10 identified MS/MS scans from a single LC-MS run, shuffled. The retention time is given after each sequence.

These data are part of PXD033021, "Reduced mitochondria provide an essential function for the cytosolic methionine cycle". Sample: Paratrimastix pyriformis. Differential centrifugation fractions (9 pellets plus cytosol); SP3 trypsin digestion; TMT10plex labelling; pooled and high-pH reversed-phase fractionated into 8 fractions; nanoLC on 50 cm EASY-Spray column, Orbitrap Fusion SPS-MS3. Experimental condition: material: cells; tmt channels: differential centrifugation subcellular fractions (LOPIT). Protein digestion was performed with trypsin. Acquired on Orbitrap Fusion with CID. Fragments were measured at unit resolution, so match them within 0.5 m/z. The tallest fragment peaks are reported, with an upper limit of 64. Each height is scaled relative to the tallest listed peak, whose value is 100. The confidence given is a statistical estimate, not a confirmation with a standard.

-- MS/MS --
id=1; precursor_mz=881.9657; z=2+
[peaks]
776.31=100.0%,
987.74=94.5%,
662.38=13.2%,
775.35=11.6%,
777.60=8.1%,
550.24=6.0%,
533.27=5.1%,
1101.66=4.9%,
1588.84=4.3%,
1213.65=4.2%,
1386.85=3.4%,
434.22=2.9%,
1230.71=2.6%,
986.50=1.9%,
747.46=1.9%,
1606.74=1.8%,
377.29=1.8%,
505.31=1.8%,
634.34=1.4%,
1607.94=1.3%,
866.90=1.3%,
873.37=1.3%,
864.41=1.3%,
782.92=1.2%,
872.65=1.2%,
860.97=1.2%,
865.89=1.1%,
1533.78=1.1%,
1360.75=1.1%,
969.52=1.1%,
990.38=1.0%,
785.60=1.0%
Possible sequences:
1. [TMT6plex]-FGVELPDPEFIDR [99%]
Annotation: 776.31 [y6], 987.74 [b7], 662.38 [b4], 775.35 [b5], 550.24 [y4], 1101.66 [y9], 1588.84 [b12], 1386.85 [y12], 434.22 [b2], 1230.71 [y10], 1360.75 [b10]
RT: 140.6 min

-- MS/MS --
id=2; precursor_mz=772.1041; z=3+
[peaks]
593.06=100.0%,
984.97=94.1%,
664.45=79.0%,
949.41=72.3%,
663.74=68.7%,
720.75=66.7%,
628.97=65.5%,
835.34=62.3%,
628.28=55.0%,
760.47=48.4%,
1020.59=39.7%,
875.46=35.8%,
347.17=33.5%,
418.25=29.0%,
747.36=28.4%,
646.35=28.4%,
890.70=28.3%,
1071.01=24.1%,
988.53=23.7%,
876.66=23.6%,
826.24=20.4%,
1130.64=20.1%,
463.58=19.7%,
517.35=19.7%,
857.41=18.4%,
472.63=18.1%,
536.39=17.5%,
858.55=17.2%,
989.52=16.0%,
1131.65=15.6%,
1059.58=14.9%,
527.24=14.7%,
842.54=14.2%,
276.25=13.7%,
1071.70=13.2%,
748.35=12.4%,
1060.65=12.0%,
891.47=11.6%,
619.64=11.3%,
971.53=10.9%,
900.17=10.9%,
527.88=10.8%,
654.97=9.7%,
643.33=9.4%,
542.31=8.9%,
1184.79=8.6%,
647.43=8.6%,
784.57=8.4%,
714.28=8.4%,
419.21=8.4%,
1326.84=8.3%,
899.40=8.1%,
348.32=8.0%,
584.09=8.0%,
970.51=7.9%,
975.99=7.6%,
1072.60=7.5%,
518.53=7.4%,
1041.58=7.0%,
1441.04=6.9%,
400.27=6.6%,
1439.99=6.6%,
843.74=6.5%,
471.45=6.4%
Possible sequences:
1. [TMT6plex]-QLATAQTQIAALQTEVAATR [99%]
Annotation: 593.06 [b9²⁺], 984.97 [b17²⁺], 949.41 [b16²⁺], 663.74 [b11²⁺], 720.75 [b12²⁺], 835.34 [b14²⁺], 628.28 [b10²⁺], 875.46 [y8], 347.17 [y3], 418.25 [y4], 747.36 [y7], 646.35 [y6], 890.70 [b15-H2O²⁺], 1071.01 [b19²⁺], 988.53 [y9], 876.66 [y8+i], 1130.64 [y11], 517.35 [y5], 857.41 [y8-H2O], 536.39 [b8²⁺], 989.52 [y9+i], 1131.65 [y11+i], 1059.58 [y10], 842.54 [b6], 276.25 [y2], 1071.70 [b8], 748.35 [y7+i], 1060.65 [y10+i], 971.53 [y9-NH3], 654.97 [b11-H2O²⁺], 643.33 [b4], 542.31 [b3], 1184.79 [b9], 647.43 [y6+i], 784.57 [b13²⁺], 419.21 [y4+i], 1326.84 [b11], 899.40 [b15²⁺], 1072.60 [b8+i], 518.53 [y5+i], 1041.58 [y10-H2O], 1441.04 [b12+i], 400.27 [y4-H2O], 1439.99 [b12], 471.45 [b2]
RT: 117.8 min

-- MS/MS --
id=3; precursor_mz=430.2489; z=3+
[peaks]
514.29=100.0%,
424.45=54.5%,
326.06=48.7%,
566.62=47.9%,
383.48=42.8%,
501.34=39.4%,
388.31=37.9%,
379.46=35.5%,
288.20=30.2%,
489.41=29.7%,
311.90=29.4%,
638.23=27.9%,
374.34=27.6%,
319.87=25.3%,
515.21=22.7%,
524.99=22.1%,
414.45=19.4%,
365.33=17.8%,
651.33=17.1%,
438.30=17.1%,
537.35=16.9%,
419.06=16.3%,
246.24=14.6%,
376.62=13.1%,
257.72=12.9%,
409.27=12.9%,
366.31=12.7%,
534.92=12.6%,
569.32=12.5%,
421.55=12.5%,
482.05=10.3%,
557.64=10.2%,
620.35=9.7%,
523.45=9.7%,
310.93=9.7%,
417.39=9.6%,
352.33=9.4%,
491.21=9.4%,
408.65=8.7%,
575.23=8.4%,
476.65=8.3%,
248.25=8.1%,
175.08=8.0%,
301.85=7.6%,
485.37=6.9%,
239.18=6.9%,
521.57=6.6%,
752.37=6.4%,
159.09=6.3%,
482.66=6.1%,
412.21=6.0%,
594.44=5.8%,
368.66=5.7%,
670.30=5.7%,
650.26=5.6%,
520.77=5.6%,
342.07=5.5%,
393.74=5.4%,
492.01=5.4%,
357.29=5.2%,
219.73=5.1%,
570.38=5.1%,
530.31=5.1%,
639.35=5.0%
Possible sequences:
1. [TMT6plex]-AHVTHPELR [99%]
Annotation: 514.29 [y4], 424.45 [precursor-H2O³⁺], 326.06 [y5²⁺], 501.34 [b7²⁺], 388.31 [b5²⁺], 379.46 [b5-H2O²⁺], 288.20 [y2], 319.87 [b4²⁺], 515.21 [y4+i], 651.33 [y5], 438.30 [b2], 537.35 [b3], 376.62 [y6²⁺], 257.72 [y4²⁺], 620.35 [b4-H2O], 417.39 [y3 or y7-H2O²⁺], 175.08 [y1], 752.37 [y6], 219.73 [b2²⁺]
RT: 35.0 min

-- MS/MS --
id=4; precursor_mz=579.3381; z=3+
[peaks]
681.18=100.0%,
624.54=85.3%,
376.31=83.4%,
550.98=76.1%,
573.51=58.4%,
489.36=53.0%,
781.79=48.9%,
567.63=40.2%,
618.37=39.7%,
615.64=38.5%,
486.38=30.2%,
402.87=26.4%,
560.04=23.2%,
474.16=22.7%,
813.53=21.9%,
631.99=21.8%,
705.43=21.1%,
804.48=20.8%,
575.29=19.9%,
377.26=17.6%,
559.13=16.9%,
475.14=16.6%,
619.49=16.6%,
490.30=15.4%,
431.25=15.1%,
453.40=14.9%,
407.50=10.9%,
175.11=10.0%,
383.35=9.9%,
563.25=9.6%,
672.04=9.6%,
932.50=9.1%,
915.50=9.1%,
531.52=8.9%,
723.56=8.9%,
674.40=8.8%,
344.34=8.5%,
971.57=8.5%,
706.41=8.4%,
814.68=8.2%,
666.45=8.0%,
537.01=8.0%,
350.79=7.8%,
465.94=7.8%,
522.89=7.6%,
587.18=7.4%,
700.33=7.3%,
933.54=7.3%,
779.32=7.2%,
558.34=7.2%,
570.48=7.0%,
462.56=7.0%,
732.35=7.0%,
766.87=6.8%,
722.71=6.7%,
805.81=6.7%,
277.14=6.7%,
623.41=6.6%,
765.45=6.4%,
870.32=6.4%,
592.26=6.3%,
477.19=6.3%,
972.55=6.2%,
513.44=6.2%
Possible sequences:
1. [TMT6plex]-ENNLLGTFELK[TMT6plex] [99%]
Annotation: 681.18 [b10²⁺], 624.54 [b9²⁺], 376.31 [y1], 550.98 [b8-H2O²⁺], 573.51 [precursor-H2O³⁺], 489.36 [y2], 618.37 [y3], 615.64 [b9-H2O²⁺], 486.38 [b7²⁺], 560.04 [b8²⁺], 813.53 [b5], 575.29 [y8²⁺], 377.26 [y1+i], 619.49 [y3+i], 490.30 [y2+i], 453.40 [y6-H2O²⁺], 407.50 [b5²⁺], 383.35 [y4²⁺], 672.04 [b10-H2O²⁺], 971.57 [b7], 814.68 [b5+i], 587.18 [b3], 700.33 [b4], 462.56 [y6²⁺], 623.41 [y9-H2O²⁺], 765.45 [y4], 870.32 [b6], 972.55 [b7+i]
RT: 125.8 min

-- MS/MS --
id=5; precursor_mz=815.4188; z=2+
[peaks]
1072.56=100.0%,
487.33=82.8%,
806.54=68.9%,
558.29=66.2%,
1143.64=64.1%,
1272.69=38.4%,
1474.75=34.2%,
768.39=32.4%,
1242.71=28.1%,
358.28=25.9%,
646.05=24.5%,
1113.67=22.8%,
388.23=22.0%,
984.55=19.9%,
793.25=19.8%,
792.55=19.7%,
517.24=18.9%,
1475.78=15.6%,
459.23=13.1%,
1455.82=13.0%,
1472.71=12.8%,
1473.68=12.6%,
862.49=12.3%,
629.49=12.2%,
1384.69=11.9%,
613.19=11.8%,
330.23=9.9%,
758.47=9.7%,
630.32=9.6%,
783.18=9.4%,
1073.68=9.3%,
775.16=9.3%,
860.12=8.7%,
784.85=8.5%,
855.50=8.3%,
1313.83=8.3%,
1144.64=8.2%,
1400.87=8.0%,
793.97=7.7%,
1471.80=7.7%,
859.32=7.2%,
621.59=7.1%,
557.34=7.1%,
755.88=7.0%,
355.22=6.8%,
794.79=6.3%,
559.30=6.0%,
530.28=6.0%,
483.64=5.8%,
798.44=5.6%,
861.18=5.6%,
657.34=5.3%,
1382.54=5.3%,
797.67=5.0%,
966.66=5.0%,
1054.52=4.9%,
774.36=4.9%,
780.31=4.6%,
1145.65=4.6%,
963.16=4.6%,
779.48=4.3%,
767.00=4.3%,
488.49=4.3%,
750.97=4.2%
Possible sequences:
1. [TMT6plex]-QEAPLSEEEAAAR [99%]
Annotation: 1072.56 [y10], 487.33 [b2], 806.54 [precursor-H2O²⁺], 558.29 [b3], 1143.64 [y11], 1272.69 [y12], 768.39 [b5], 1242.71 [b9], 358.28 [b1], 1113.67 [b8], 388.23 [y4], 984.55 [b7], 517.24 [y5], 459.23 [a2], 1455.82 [b12], 862.49 [y8], 1384.69 [b11], 330.23 [a1], 1073.68 [y10+i], 775.16 [y7], 855.50 [b6], 1313.83 [b10], 1144.64 [y11+i], 559.30 [b3+i], 530.28 [a3], 966.66 [b7-H2O], 1054.52 [y10-H2O]
RT: 61.5 min

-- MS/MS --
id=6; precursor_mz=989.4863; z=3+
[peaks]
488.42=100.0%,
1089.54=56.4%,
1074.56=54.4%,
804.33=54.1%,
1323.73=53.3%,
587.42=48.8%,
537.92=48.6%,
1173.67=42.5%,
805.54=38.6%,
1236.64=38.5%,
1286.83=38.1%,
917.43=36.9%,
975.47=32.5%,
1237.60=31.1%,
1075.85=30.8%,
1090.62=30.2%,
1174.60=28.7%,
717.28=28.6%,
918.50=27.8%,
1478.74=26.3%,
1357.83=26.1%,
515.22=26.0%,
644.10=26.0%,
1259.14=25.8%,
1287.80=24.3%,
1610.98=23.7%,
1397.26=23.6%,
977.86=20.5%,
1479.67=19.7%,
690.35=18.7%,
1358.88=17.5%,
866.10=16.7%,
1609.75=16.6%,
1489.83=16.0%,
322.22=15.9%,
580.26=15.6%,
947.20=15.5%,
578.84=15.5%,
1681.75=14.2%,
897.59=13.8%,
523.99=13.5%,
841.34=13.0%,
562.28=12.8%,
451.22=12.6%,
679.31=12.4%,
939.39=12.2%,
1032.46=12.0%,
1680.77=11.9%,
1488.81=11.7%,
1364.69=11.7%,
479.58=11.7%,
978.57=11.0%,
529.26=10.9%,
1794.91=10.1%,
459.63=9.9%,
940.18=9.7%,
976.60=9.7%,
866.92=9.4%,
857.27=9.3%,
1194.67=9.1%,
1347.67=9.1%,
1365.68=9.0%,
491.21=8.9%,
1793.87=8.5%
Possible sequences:
1. [TMT6plex]-FNAQNNGVVLAMNQFGDLSHEEFR [99%]
Annotation: 488.42 [b7²⁺], 1089.54 [y9], 1074.56 [b8], 804.33 [y6], 587.42 [b9²⁺], 1173.67 [b9], 1236.64 [y10], 1286.83 [b10], 917.43 [y7], 975.47 [b7], 1237.60 [y10+i], 1090.62 [y9+i], 1174.60 [b9+i], 717.28 [y5], 1478.74 [y12], 1357.83 [b11], 644.10 [b10²⁺], 1287.80 [b10+i], 1479.67 [y12+i], 690.35 [b4], 1358.88 [b11+i], 866.10 [b14²⁺], 1609.75 [y13], 322.22 [y2], 580.26 [y4], 947.20 [y16²⁺], 1681.75 [y14+i], 897.59 [y15²⁺], 841.34 [y14²⁺], 562.28 [b3 or y4-H2O], 451.22 [y3], 939.39 [b15²⁺], 1032.46 [y8], 1680.77 [y14], 1488.81 [b12], 1364.69 [y11], 1794.91 [y15+i], 976.60 [b7+i], 1347.67 [y11-NH3], 1365.68 [y11+i], 491.21 [b2], 1793.87 [y15]
RT: 134.7 min

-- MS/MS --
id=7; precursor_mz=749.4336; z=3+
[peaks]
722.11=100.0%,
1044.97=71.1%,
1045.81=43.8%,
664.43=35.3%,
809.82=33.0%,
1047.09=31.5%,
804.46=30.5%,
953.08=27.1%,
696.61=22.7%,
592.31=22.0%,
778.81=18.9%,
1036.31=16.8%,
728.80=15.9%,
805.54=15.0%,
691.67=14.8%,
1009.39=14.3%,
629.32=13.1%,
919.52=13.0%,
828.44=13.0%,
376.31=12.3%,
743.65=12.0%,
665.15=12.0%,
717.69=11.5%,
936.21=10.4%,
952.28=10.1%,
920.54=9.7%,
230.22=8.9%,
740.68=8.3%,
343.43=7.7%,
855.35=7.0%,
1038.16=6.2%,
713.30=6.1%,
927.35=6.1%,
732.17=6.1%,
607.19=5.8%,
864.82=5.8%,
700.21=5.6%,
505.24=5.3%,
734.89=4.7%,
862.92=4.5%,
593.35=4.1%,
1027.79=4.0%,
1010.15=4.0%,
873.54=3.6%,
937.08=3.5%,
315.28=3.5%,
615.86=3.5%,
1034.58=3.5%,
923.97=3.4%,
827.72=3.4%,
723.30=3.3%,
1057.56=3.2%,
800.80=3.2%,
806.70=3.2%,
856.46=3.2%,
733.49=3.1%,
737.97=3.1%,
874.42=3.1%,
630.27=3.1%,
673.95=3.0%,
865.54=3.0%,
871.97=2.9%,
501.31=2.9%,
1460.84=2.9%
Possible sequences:
1. [TMT6plex]-IGTQPEK[TMT6plex]DDLVSEK[TMT6plex] [99%]
Annotation: 722.11 [b9²⁺], 664.43 [b8²⁺], 809.82 [y10²⁺], 804.46 [y5], 696.61 [y8²⁺], 592.31 [y3], 778.81 [b10²⁺], 805.54 [y5+i], 629.32 [b4], 919.52 [y6], 828.44 [b11²⁺], 376.31 [y1], 743.65 [precursor-H2O³⁺], 936.21 [b13²⁺], 952.28 [y13²⁺], 920.54 [y6+i], 855.35 [b6], 505.24 [y2], 593.35 [y3+i], 873.54 [y11²⁺], 315.28 [a1], 1034.58 [y7], 923.97 [y12²⁺], 856.46 [b6+i], 630.27 [b4+i], 871.97 [b12²⁺], 501.31 [b3]
RT: 84.4 min

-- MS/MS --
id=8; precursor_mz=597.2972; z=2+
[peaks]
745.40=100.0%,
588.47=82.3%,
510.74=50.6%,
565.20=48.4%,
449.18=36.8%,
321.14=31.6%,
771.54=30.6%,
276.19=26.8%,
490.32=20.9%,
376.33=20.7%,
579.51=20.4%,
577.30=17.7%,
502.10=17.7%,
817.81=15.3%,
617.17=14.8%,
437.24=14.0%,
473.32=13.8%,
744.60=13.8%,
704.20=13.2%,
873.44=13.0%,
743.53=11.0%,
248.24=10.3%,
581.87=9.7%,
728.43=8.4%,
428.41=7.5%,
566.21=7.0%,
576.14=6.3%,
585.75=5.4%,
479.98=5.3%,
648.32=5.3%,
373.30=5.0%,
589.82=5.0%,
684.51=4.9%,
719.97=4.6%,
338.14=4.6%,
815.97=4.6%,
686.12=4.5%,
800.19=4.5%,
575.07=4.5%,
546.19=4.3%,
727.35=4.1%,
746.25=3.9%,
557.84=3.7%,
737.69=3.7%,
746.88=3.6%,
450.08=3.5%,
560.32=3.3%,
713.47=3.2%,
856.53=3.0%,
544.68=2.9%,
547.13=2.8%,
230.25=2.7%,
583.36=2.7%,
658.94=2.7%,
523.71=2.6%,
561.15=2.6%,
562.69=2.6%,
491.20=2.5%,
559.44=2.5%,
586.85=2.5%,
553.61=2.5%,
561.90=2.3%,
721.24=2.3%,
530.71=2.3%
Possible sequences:
1. [Acetyl]-MM[Oxidation]QPASNK[TMT6plex] [90%]
2. [Acetyl]-M[Oxidation]MQPASNK[TMT6plex] [10%]
Too few site-determining ions to place the modification firmly.
Annotation (top candidate): 745.40 [y5], 588.47 [precursor-H2O²⁺], 510.74 [y7²⁺], 449.18 [b3], 321.14 [b2], 490.32 [y2], 376.33 [y1], 577.30 [y3], 617.17 [b5], 437.24 [y6²⁺], 473.32 [y2-NH3], 704.20 [b6], 873.44 [y6], 728.43 [y5-NH3], 648.32 [y4], 800.19 [b7-H2O], 546.19 [b4], 727.35 [y5-H2O], 746.25 [y5+i], 450.08 [b3+i], 560.32 [y3-NH3], 856.53 [y6-NH3], 491.20 [y2+i]
RT: 60.2 min

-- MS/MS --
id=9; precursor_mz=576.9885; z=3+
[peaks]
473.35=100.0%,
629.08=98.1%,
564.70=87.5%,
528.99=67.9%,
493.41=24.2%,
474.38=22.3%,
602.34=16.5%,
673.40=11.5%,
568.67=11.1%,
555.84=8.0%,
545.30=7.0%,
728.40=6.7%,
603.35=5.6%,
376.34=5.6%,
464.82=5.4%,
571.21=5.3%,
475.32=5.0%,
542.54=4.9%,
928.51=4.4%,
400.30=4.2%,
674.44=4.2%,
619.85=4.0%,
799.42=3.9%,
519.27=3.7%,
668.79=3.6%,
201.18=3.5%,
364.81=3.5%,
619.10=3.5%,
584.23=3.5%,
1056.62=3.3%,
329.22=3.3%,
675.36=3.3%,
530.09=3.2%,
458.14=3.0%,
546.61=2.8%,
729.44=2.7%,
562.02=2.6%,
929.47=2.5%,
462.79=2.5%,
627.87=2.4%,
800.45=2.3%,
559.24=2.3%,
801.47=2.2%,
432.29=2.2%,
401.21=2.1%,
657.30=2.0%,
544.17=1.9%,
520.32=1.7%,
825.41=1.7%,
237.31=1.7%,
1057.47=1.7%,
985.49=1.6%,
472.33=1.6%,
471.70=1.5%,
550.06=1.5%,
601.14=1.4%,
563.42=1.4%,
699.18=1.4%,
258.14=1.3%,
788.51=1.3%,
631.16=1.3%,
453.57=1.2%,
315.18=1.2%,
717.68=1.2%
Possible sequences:
1. [TMT6plex]-TTPAGAAEGAAEPK[TMT6plex] [99%]
Annotation: 473.35 [y2], 629.08 [b12²⁺], 564.70 [b11²⁺], 528.99 [b10²⁺], 493.41 [b9²⁺], 474.38 [y2+i], 602.34 [y3], 673.40 [y4], 728.40 [b6], 603.35 [y3+i], 376.34 [y1], 464.82 [b8²⁺], 928.51 [b8], 400.30 [b7²⁺], 674.44 [y4+i], 619.85 [b12-H2O²⁺], 799.42 [b7], 1056.62 [b10], 729.44 [b6+i], 929.47 [b8+i], 800.45 [b7+i], 432.29 [b2], 1057.47 [b10+i], 985.49 [b9]
RT: 61.8 min

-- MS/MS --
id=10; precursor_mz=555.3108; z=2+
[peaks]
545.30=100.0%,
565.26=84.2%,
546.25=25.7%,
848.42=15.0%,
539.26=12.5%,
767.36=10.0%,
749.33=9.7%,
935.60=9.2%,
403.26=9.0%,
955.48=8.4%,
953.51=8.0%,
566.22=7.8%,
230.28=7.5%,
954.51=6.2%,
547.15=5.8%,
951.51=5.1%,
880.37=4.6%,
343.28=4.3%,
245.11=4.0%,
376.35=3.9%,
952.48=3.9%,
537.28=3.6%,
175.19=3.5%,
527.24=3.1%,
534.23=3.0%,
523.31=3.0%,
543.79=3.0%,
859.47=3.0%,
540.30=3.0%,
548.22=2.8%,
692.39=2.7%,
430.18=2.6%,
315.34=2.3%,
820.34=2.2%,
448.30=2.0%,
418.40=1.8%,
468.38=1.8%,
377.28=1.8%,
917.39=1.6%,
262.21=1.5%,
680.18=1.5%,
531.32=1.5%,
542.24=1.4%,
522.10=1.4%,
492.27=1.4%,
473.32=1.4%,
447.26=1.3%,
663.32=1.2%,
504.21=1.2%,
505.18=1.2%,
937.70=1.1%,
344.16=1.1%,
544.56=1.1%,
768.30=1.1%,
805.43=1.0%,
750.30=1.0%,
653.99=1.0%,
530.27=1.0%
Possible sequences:
1. [TMT6plex]-LSDFGVSR [99%]
Annotation: 545.30 [b3], 565.26 [y5], 848.42 [b6], 767.36 [y7], 749.33 [b5 or y7-H2O], 935.60 [b7], 566.22 [y5+i], 343.28 [b1], 245.11 [y2-NH3], 175.19 [y1], 527.24 [b3-H2O], 692.39 [b4], 430.18 [b2], 315.34 [a1], 768.30 [y7+i]
RT: 84.7 min